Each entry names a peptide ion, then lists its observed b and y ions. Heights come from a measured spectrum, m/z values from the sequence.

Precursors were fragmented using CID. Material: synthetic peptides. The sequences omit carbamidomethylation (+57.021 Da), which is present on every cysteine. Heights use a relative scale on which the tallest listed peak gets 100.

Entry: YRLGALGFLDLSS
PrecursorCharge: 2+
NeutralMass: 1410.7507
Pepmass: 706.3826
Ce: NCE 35
peakList:
  306.166: 5  # y3
  320.172: 11  # b2
  421.193: 8  # y4
  433.256: 8  # b3
  439.748: 3  # b8²⁺
  490.277: 6  # b4
  496.290: 2  # b9²⁺
  534.277: 13  # y5
  553.803: 51  # b10²⁺
  561.314: 21  # b5
  610.345: 57  # b11²⁺
  624.851: 13  # y12²⁺
  653.861: 100  # b12²⁺
  674.398: 71  # b6
  681.345: 14  # y6
  731.420: 11  # b7
  738.367: 13  # y7
  851.451: 14  # y8
  878.488: 36  # b8
  922.488: 5  # y9
  979.509: 3  # y10
  991.572: 41  # b9
  1092.594: 21  # y11
  1106.599: 40  # b10
  1219.683: 35  # b11

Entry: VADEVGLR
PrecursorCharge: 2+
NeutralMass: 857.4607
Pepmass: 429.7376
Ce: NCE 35
peakList:
  171.113: 27  # b2
  175.119: 4  # y1
  286.140: 8  # b3
  287.171: 1  # y5²⁺
  288.203: 4  # y2
  344.685: 4  # y6²⁺
  345.224: 42  # y3
  415.182: 15  # b4
  444.293: 20  # y4
  514.251: 18  # b5
  571.272: 2  # b6
  573.336: 12  # y5
  684.356: 4  # b7
  688.362: 100  # y6
  759.400: 16  # y7

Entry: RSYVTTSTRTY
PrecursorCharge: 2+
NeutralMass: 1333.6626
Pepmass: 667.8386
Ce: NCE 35
peakList:
  244.140: 3  # b2
  283.129: 14  # y2
  407.204: 6  # b3
  439.230: 9  # y3
  506.272: 29  # b4
  526.778: 100  # b9²⁺
  540.278: 9  # y4
  546.272: 9  # y9²⁺
  577.302: 40  # b10²⁺
  589.788: 6  # y10²⁺
  607.320: 23  # b5
  627.310: 17  # y5
  708.367: 11  # b6
  728.357: 9  # y6
  795.400: 20  # b7
  829.405: 26  # y7
  896.447: 29  # b8
  928.473: 14  # y8
  1091.537: 17  # y9
  1178.569: 49  # y10

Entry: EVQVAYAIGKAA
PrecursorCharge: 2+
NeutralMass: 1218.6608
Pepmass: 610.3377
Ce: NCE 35
peakList:
  289.187: 5  # y3
  346.208: 14  # y4
  347.200: 2  # y7²⁺
  357.177: 3  # b3
  456.245: 3  # b4
  459.293: 9  # y5
  496.282: 3  # y10²⁺
  527.282: 8  # b5
  530.330: 35  # y6
  565.814: 100  # b11²⁺
  690.346: 22  # b6
  693.393: 10  # y7
  761.383: 8  # b7
  764.430: 9  # y8
  863.499: 4  # y9
  874.467: 21  # b8
  931.488: 11  # b9
  991.557: 4  # y10
  1059.583: 18  # b10
  1130.620: 1  # b11

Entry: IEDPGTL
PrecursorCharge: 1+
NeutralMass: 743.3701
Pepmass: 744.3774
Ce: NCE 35
peakList:
  233.150: 2  # y2
  358.161: 2  # b3
  387.224: 100  # y4
  455.214: 2  # b4
  502.251: 51  # y5
  512.235: 9  # b5
  613.283: 68  # b6
  631.293: 1  # y6

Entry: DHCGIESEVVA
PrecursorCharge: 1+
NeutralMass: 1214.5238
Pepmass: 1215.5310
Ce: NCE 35
peakList:
  413.124: 1  # b3
  583.229: 6  # b5
  712.272: 11  # b6
  799.304: 4  # b7
  928.346: 19  # b8
  963.445: 3  # y9
  1027.415: 80  # b9
  1100.504: 8  # y10
  1126.483: 100  # b10

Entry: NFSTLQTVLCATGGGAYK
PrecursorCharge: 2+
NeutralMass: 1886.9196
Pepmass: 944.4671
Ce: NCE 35
peakList:
  310.176: 5  # y2
  349.151: 1  # b3
  381.213: 2  # y3
  438.235: 5  # y4
  450.198: 2  # b4
  495.256: 8  # y5
  552.278: 23  # y6
  563.282: 6  # b5
  653.325: 25  # y7
  691.341: 8  # b6
  719.872: 2  # y14²⁺
  724.362: 25  # y8
  770.395: 3  # y15²⁺
  792.389: 10  # b7
  813.911: 6  # y16²⁺
  884.393: 70  # y9
  887.446: 4  # y17²⁺
  891.457: 20  # b8
  997.477: 100  # y10
  1004.541: 16  # b9
  1096.546: 33  # y11
  1164.572: 10  # b10
  1197.593: 47  # y12
  1235.609: 12  # b11
  1325.652: 36  # y13
  1336.657: 16  # b12
  1393.678: 4  # b13
  1438.736: 12  # y14
  1450.699: 3  # b14
  1507.721: 3  # b15
  1539.784: 8  # y15
  1578.758: 7  # b16
  1626.816: 9  # y16
  1741.821: 8  # b17

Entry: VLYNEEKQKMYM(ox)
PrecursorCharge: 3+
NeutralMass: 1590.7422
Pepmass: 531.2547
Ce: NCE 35
peakList:
  213.160: 5  # b2
  487.228: 1  # y7²⁺
  608.770: 2  # y9²⁺
  690.302: 100  # y10²⁺
  746.844: 9  # y11²⁺

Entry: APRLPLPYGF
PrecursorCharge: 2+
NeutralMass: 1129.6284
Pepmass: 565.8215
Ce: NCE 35
peakList:
  166.086: 1  # y1
  223.108: 3  # y2
  325.198: 1  # b3
  373.240: 7  # b7²⁺
  386.171: 1  # y3
  438.282: 4  # b4
  454.771: 21  # b8²⁺
  483.224: 100  # y4
  530.303: 3  # y9²⁺
  535.335: 1  # b5
  648.419: 67  # b6
  693.361: 4  # y6
  745.472: 1  # b7
  908.535: 8  # b8
  965.557: 4  # b9

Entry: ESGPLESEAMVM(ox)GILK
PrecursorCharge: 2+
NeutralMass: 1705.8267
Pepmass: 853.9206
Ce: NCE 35
peakList:
  260.197: 5  # y2
  373.281: 1  # y3
  430.302: 12  # y4
  484.240: 5  # b5
  577.338: 34  # y5
  612.304: 4  # y11²⁺
  613.283: 13  # b6
  676.406: 33  # y6
  700.315: 3  # b7
  717.373: 24  # y13²⁺
  745.883: 42  # y14²⁺
  789.399: 6  # y15²⁺
  807.447: 30  # y7
  829.357: 8  # b8
  878.484: 34  # y8
  900.395: 7  # b9
  1007.526: 21  # y9
  1031.435: 10  # b10
  1094.558: 100  # y10
  1130.503: 9  # b11
  1223.601: 30  # y11
  1277.539: 6  # b12
  1334.560: 1  # b13
  1336.685: 2  # y12
  1447.644: 9  # b14
  1560.728: 7  # b15

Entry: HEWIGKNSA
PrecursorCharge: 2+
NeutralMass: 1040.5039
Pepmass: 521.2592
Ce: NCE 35
peakList:
  177.087: 3  # y2
  238.627: 6  # y5²⁺
  267.109: 35  # b2
  291.130: 3  # y3
  312.150: 1  # b5²⁺
  376.198: 4  # b6²⁺
  388.208: 1  # y7²⁺
  419.225: 6  # y4
  433.219: 10  # b7²⁺
  453.188: 22  # b3
  476.246: 100  # y5
  566.272: 22  # b4
  589.330: 19  # y6
  623.294: 12  # b5
  751.389: 22  # b6
  775.410: 55  # y7
  865.432: 3  # b7
  904.452: 16  # y8

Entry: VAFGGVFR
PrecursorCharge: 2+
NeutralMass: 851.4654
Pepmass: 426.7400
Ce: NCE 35
peakList:
  171.113: 30  # b2
  175.119: 2  # y1
  318.181: 9  # b3
  322.187: 5  # y2
  341.687: 58  # y6²⁺
  375.203: 6  # b4
  377.206: 2  # y7²⁺
  421.256: 3  # y3
  478.277: 14  # y4
  531.293: 3  # b6
  535.299: 34  # y5
  678.361: 1  # b7
  682.367: 100  # y6
  753.404: 8  # y7

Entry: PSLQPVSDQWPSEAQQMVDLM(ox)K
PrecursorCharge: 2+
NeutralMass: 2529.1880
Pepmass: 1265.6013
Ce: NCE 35
peakList:
  407.232: 4  # y3
  426.235: 10  # b4
  522.259: 9  # y4
  523.287: 4  # b5
  621.328: 7  # y5
  622.356: 9  # b6
  696.828: 1  # y12²⁺
  709.388: 5  # b7
  752.368: 7  # y6
  789.868: 2  # y13²⁺
  824.415: 27  # b8
  853.897: 1  # y14²⁺
  880.427: 4  # y7
  952.473: 10  # b9
  954.927: 5  # y16²⁺
  1008.485: 5  # y8
  1052.988: 32  # y18²⁺
  1079.522: 18  # y9
  1117.017: 4  # y19²⁺
  1138.553: 48  # b10
  1173.559: 7  # y20²⁺
  1208.565: 16  # y10
  1217.075: 2  # y21²⁺
  1235.605: 5  # b11
  1295.597: 6  # y11
  1322.638: 2  # b12
  1392.650: 100  # y12
  1451.680: 9  # b13
  1522.717: 4  # b14
  1578.729: 23  # y13
  1650.776: 4  # b15
  1706.788: 10  # y14
  1778.834: 5  # b16
  1821.815: 6  # y15
  1908.847: 13  # y16
  1909.875: 18  # b17